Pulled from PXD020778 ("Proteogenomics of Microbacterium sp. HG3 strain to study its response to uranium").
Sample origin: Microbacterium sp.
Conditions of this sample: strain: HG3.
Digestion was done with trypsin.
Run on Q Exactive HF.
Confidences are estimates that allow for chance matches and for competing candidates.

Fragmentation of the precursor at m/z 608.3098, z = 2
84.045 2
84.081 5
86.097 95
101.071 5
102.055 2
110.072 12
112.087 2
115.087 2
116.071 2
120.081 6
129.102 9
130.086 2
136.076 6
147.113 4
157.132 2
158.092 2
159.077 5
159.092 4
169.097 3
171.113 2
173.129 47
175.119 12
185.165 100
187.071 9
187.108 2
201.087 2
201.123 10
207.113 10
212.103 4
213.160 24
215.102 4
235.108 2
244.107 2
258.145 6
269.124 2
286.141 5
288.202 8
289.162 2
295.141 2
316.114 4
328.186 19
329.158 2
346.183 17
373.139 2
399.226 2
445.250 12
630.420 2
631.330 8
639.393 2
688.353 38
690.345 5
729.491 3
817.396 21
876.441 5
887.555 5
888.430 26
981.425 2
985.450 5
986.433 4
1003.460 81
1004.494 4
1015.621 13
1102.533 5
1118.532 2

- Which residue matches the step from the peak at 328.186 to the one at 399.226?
  The residue matching the gap of 71.040 is alanine (A), residue mass 71.037.

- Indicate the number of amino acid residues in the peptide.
  The peptide is 11 residues long.

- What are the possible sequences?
  LVDAEGWVGNR [0.99]

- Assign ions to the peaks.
  185.165 a2, 86.097 imm L/I, 1003.460 y9, 688.353 y6, 888.430 y8, 213.160 b2, 817.396 y7, 328.186 b3, 346.183 y3, 175.119 y1, 445.250 y4, 187.071 DA internal, 631.330 y5, 985.450 y9-18, 159.077 DA-28 internal, 1102.533 y10, 286.141 VDA internal, 986.433 y9-17, 159.092 imm W, 316.114 DAE internal, 215.102 VD internal, 187.108 VD-28 internal, 102.055 imm E, 244.107 GW internal, 158.092 y1-17, 201.087 AE internal, 399.226 b4, 112.087 imm R-17, 84.045 imm E-18, 289.162 y2, 329.158 y3-17